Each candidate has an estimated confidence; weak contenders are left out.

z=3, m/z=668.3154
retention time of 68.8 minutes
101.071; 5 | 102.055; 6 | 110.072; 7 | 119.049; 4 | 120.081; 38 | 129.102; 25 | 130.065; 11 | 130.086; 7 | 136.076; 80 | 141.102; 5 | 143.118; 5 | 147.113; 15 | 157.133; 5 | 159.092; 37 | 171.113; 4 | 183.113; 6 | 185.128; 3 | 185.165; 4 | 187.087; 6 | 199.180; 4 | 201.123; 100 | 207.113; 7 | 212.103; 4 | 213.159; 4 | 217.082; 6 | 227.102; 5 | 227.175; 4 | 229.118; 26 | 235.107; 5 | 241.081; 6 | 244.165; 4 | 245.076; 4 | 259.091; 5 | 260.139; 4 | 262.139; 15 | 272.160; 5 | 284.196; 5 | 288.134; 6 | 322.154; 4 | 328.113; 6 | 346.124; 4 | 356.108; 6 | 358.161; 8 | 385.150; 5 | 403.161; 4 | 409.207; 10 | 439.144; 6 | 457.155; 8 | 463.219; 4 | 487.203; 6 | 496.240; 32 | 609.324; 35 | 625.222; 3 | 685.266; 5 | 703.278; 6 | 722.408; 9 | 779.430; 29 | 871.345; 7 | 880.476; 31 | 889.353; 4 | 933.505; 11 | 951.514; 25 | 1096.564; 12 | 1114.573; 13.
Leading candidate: DLEEDTWYATGILSFDK
Conf.: high
PTMs: none; Chemical formula: C91H131N19O32; Calculated mass: 2001.9208 Da; Intensity explained: 87%; Bond coverage: 14 of 16; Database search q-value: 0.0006; Source protein: Haptoglobin (HP, P00738); Observed mass: 2001.924 Da; Order taken from the database: D1-L2, D5-T6
Fragment annotation: y1 = 147.113, y2 = 262.139, y3 = 409.207, y4 = 496.240, y5 = 609.324, y6 = 722.408, y7 = 779.430, y8 = 880.476, y9 = 951.514, y10 = 1114.573, b2 = 229.118, b3 = 358.161, b4 = 487.203, b6 = 703.278, b7 = 889.353, y1-H2O = 129.102, y1-NH3 = 130.086, y9-H2O = 933.505, y10-H2O = 1096.564, b6-H2O = 685.266, b7-H2O = 871.345, a2 = 201.123, GI-CO internal = 143.118, GI internal = 171.113, IL-CO internal = 199.180, YA-CO internal = 207.113, DT internal = 217.082, IL internal = 227.175, YA internal = 235.107, EE-H2O internal = 241.081, ED internal = 245.076, EE internal = 259.091, TW-CO internal = 260.139, TGI internal = 272.160, GIL internal = 284.196, TW internal = 288.134, EDT-H2O internal = 328.113, EDT internal = 346.124, DTW-H2O internal = 385.150, DTW internal = 403.161, LSFD internal = 463.219, imm(E) = 102.055, imm(F) = 120.081, imm(Y) = 136.076, imm(W) = 159.092

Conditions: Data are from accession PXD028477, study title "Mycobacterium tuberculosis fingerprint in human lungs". Species in the dataset: Homo sapiens and Mycobacterium tuberculosis H37Rv. Sample details: material: exhaled breath condensate; extract: total protein, trypsin digest. The proteins were cleaved with trypsin. The mass spectrometer was Q Exactive HF-X.